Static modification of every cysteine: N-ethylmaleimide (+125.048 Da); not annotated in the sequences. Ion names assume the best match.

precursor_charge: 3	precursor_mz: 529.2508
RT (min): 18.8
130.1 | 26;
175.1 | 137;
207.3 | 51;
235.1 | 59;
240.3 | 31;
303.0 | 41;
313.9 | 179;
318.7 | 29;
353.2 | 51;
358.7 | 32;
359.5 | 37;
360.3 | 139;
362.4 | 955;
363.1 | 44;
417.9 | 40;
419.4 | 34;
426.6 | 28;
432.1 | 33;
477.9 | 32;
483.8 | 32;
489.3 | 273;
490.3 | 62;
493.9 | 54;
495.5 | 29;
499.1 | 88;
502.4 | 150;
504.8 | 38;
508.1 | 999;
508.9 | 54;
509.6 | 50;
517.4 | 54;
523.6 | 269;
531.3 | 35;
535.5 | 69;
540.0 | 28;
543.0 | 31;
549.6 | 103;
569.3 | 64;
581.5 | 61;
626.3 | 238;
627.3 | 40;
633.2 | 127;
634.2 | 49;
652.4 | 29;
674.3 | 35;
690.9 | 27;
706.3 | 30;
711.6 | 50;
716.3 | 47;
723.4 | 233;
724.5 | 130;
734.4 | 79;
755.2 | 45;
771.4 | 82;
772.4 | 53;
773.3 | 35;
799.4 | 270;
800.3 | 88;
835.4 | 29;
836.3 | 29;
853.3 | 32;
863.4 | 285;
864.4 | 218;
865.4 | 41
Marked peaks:
y_6 2+ 362.4
b_7 863.4
y_4 489.3
precursor-H2O 3+ 523.6
y_5 626.3
y_6 723.4
y_5 2+ 313.9
y_3 360.3
y_1 175.1
y_6 M+1 724.5
b_9 2+ 549.6
b_6 734.4
y_4 M+1 490.3
b_6-H2O 716.3
y_5 M+1 627.3
Proposed peptides:
#1 M[Oxidation]REAETEPHEGKR (prob. 0.99)
Mods: oxidation on M1
Elemental formula: C63H104N22O24S
Precursor mass error: -0.6 ppm
Share of listed intensity explained: 46%
Source protein: Protein BUD31 homolog (BUD31, P41223)
Position in protein: 29-41
Precursor neutral mass: 1584.731 Da

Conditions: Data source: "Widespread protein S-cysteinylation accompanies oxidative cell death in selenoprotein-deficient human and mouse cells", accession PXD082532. Organisms in this study: Homo sapiens and Mus musculus. The study asks whether disrupting selenocysteine metabolism upstream of GPX4 drives oxidative cell death, measuring protein S-cysteinylation. PSTK-knockout human HT-1080 cells and Txnrd1-knockout mouse Pfa1 cells were treated with or without buthionine sulfoximine to deplete glutathione, in the presence of liproxstatin-1, and cysteinylated, NEM-capped and unmodified cysteines were quantified in the same run. Conditions of this sample: extract: in-gel tryptic digest. Protein digestion was performed with trypsin. Tandem mass spectra were obtained on Orbitrap Fusion Lumos by means of HCD fragmentation. Fragment m/z values are accurate only to about 0.5.